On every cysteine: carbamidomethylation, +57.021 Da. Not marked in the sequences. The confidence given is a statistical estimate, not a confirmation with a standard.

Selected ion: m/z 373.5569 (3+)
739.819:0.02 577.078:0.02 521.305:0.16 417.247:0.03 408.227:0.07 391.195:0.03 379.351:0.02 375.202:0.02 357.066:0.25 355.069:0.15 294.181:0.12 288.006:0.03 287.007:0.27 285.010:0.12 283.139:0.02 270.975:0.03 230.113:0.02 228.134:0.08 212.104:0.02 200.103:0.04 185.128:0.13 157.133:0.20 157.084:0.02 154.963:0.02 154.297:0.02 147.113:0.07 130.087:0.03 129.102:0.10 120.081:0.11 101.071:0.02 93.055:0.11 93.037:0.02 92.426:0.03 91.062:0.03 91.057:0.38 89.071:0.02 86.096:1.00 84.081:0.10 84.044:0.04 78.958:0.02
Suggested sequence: ALAQTILNFK
Confidence in the match: very strong
PTMs: none
Precursor mass error: -0.6 ppm
Precursor neutral mass: 1117.649 Da
Residues whose order the peaks leave open: A1-L2, A3-I6
Marked peaks:
imm. L/I 86.096
a2 157.133
y4 521.305
b2 185.128
y2 294.181
imm. F 120.081
y1-H2O 129.102
imm. K-NH3 84.081
internal LN 228.134
y3 408.227
y1 147.113
imm. Q-NH3 84.044
internal AQ 200.103
y1-NH3 130.087
y3-NH3 391.195
internal LNF 375.202
imm. Q 101.071
internal QT-H2O 212.104
internal QT 230.113

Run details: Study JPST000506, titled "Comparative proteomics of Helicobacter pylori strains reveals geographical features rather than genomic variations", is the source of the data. The sample: organism: Helicobacter pylori. Proteins were subjected to digestion with trypsin.